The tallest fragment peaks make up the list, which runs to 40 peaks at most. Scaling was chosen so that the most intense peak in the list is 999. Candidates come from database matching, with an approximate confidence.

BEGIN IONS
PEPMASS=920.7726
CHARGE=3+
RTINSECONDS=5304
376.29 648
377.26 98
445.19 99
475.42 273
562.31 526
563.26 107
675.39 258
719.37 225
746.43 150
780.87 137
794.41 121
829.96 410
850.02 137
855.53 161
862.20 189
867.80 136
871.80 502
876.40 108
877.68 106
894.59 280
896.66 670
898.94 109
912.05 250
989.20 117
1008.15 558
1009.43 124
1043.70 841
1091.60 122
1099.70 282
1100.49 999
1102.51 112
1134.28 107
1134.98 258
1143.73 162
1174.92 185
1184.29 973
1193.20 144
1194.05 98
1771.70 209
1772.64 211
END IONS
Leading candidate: [+229.1629]-AGGAGFGT[+79.9663]DGDDQEAINEAISVK[+229.1629]
Confidence in the match: 0.90
Modifications: a TMT 6/10/11-plex tag on the N-terminus, phosphorylation on T8 and a TMT 6/10/11-plex tag on K23; Molecular formula: C108[13C]8H185N28[15N]2O45P; Theoretical neutral mass: 2759.3057 Da; Mass error: -3.5 ppm; Cleavages seen: 9 of 22; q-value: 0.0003; From protein: NAD-dependent protein deacetylase sirtuin-1 (SIRT1, Q96EB6); Protein positions: 712-734; Neutral mass: 2759.296 Da; Stretches of unproven order: A1-G10, D11-E14, N17-E18
Fragment annotation:
376.29 → y1
475.42 → y2
562.31 → y3
675.39 → y4
746.43 → y5
1102.51 → y8
1100.49 → b10
794.41 → b14^2
829.96 → b15^2
1771.70 → b16
1008.15 → b18^2
1043.70 → b19^2
1143.73 → b21^2
780.87 → b15-98^2
877.68 → b16-18^2
894.59 → b17-98^2
1184.29 → b22-18^2
719.37 → a7
1134.98 → b21-18^2 or b21-17^2
1193.20 → b22^2 or y21-18^2
377.26 → y1 isotope
563.26 → y3 isotope
1772.64 → b16 isotope

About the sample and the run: Material from Homo sapiens was analysed. Sample conditions: strain: HEK293T; material: cells; extract: phosphopeptide enrichment (Fe-NTA); fraction: 4. enzyme=trypsin. How were the spectra acquired? On Orbitrap Fusion Lumos, using CID. MS2 resolution: low (0.5 m/z tolerance).